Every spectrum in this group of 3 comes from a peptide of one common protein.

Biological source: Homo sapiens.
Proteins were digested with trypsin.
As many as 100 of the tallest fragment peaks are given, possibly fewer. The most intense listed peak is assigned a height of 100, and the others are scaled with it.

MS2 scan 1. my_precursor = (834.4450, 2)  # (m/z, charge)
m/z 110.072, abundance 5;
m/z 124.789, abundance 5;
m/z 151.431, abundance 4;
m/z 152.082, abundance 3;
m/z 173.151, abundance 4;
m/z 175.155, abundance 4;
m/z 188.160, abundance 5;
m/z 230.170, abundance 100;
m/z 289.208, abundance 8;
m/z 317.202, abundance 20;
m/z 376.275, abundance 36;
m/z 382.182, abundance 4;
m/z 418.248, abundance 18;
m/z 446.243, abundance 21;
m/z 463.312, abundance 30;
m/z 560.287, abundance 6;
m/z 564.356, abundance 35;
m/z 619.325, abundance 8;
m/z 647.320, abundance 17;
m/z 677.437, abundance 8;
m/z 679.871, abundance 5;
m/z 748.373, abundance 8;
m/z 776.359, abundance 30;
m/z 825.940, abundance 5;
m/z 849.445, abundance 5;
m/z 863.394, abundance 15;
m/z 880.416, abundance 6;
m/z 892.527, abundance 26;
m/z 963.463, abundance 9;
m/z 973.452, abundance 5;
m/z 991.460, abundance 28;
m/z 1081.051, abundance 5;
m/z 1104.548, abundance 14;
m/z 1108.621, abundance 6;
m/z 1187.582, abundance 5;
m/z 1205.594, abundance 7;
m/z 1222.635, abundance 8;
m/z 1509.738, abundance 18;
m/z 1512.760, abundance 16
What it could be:
#1 (tmt)-SENSESQLTSK(tmt)	high, 99%
Annotation:
y1 +K(tmt)	376.28
y2 +S	463.31
y3 +T	564.36
y4 +L	677.44
y6 +SQ	892.53
y8 +SE	1108.62
y9 +N	1222.64
b1 +(tmt)-S	317.20
b2 +E	446.24
b3 +N	560.29
b4 +S	647.32
b5 +E	776.36
b6 +S	863.39
b7 +Q	991.46
b8 +L	1104.55
b9 +T	1205.59
b7-H2O	973.45
b9-H2O	1187.58
a1	289.21
a2	418.25
a4	619.33
a5	748.37
a7	963.46
precursor-NH3++	825.94
intact tag	230.17

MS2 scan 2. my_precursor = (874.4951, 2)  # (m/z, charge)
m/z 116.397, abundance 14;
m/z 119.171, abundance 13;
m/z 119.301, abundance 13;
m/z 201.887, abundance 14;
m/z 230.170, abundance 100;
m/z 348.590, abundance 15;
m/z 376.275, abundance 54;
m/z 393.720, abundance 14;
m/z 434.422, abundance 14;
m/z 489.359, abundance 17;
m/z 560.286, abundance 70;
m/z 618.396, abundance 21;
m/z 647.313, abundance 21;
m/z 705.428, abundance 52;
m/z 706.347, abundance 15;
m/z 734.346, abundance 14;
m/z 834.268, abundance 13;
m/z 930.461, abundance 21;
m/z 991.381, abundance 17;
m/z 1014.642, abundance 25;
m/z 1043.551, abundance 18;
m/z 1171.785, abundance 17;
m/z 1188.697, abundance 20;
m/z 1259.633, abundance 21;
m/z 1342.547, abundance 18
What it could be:
#1 (tmt)-SQDSSPVLSELK(tmt)	high, 99%
Annotation:
y1 +K(tmt)	376.28
y2 +L	489.36
y3 +E	618.40
y4 +S	705.43
y7 +PVL	1014.64
y9 +SS	1188.70
b3 +(tmt)-SQD	560.29
b4 +S	647.31
b5 +S	734.35
b7 +PV	930.46
b8 +L	1043.55
b10 +SE	1259.63
intact tag	230.17

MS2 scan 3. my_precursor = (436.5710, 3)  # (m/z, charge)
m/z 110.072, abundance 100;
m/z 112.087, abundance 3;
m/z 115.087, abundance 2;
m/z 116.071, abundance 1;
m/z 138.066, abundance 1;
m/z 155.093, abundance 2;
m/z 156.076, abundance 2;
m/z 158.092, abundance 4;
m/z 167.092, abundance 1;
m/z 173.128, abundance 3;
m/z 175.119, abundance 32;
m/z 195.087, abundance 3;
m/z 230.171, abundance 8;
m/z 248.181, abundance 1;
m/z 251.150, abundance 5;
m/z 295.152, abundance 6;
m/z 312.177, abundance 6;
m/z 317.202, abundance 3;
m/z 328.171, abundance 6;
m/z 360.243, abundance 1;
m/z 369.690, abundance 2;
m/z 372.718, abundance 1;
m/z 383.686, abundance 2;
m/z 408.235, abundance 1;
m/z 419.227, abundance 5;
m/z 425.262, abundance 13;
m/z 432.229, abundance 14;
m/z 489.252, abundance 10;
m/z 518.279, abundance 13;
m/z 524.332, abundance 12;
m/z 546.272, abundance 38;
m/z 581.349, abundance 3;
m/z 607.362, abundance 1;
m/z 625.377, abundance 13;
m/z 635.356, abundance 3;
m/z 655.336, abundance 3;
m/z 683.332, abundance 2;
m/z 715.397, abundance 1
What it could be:
#1 (tmt)-SDGGHTVLHR	high, 99%
Annotation:
y1 +R	175.12
y2 +H	312.18
y3 +L	425.26
y4 +V	524.33
y5 +T	625.38
b1 +(tmt)-S	317.20
b2 +D	432.23
b3 +G	489.25
b4 +G	546.27
b5 +H	683.33
y1-NH3	158.09
y2-NH3	295.15
y3-NH3	408.24
y5-H2O	607.36
y6-H2O++	372.72
b6-H2O++	383.69
a4	518.28
a5	655.34
internal GH-CO	167.09
internal GH	195.09
internal LH	251.15
immonium H	110.07
immonium R-NH3	112.09
intact tag	230.17

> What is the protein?
Serine/threonine-protein kinase Nek2 (NEK2, P51955).

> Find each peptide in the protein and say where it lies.
SDGGHTVLHR (131-140), SQDSSPVLSELK (296-307), SENSESQLTSK (397-407).

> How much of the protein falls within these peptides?
33 of the 445 residues, or 7%.